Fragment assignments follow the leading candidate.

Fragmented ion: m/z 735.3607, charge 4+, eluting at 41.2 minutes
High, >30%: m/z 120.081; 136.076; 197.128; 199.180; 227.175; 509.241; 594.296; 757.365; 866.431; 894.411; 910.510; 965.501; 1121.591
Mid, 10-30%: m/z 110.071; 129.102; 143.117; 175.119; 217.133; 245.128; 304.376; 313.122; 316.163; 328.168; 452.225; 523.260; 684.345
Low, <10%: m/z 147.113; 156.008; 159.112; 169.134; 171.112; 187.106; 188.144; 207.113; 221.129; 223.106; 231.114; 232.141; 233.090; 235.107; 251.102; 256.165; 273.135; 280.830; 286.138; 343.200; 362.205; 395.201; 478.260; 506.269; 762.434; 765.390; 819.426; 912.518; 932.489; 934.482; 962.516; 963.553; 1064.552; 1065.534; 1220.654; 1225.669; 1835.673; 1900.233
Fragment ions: {"175.119": "y_1 +R", "232.141": "y_2 +G", "395.201": "y_3 +Y", "452.225": "y_4 +G", "523.260": "y_5 +A", "594.296": "y_6 +A", "757.365": "y_7 +Y", "894.411": "y_8 +H", "227.175": "b_2 +LL", "910.510": "b_8", "1225.669": "b_11 +PFA", "199.180": "a_2", "143.117": "internal-AV-CO", "171.112": "internal-AV", "207.113": "internal-YA-CO", "217.133": "internal-PF-CO", "235.107": "internal-YA", "245.128": "internal-PF", "286.138": "internal-AVD", "316.163": "internal-PFA", "110.071": "immonium H", "120.081": "immonium F", "136.076": "immonium Y"}
Shortlist:
1. LLLDNRANPFAVDSSGN(+0.98)SGLHYAAGYGR picked at isotope +2 - 0.75
2. LLLDNRANPFAVDSSGNSGLHYAAGYGR picked at isotope +3 - 0.10
Either deamidation, or the instrument picked a heavier isotope.
Neutral mass: 2937.414 Da (M+2 peak)

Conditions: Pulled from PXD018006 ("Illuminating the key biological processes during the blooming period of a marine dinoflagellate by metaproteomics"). Sample organism: Prorocentrum donghaiense. Recorded for this sample: material: cells (field phytoplankton); setting: coastal sea, dinoflagellate bloom area; extract: tryptic peptides, high-pH reversed-phase fraction. Protease used: trypsin. MS/MS on Q Exactive HF, fragmentation by HCD.